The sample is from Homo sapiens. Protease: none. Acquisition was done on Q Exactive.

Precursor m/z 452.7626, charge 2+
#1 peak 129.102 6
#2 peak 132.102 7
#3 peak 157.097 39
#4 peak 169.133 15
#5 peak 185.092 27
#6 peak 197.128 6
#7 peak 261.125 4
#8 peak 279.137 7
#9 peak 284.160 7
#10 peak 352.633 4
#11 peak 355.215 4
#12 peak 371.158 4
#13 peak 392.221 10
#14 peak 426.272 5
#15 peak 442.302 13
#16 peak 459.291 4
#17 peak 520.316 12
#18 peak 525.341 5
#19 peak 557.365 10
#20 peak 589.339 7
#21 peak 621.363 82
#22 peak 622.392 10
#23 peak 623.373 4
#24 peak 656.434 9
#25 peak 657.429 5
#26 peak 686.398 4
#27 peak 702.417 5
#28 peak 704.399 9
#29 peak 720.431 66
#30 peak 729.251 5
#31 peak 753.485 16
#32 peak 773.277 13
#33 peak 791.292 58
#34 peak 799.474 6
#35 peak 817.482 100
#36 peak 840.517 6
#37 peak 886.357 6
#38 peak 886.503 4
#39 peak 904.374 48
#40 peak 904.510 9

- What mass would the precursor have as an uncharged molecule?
  (m/z − 1.00728) × 2 = 903.511 Da.

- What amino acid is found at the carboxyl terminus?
  Residue: leucine or isoleucine (L/I).

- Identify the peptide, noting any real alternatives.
  1. SPVTKIM[+15.9949]L (firm, 99%)

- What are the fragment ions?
  817.482 y7, 621.363 y5, 720.431 y6, 157.097 a2, 185.092 b2, 753.485 y7-CH4SO, 169.133 PV-CO internal, 442.302 VTKI internal, 520.316 y4, 557.365 y5-CH4SO, 392.221 y3, 904.510 parent, 656.434 y6-CH4SO, 284.160 b3, 132.102 y1, 279.137 y2, 197.128 PV internal, 799.474 y7-H2O, 426.272 PVTK internal, 702.417 y6-H2O, 261.125 y2-H2O

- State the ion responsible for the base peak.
  The ion at m/z 817.482 is y7, corresponding to the last 7 residues (PVTKIML), charge 1+.

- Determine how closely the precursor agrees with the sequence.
  The computed m/z is 452.7622; the error is therefore +0.8 ppm.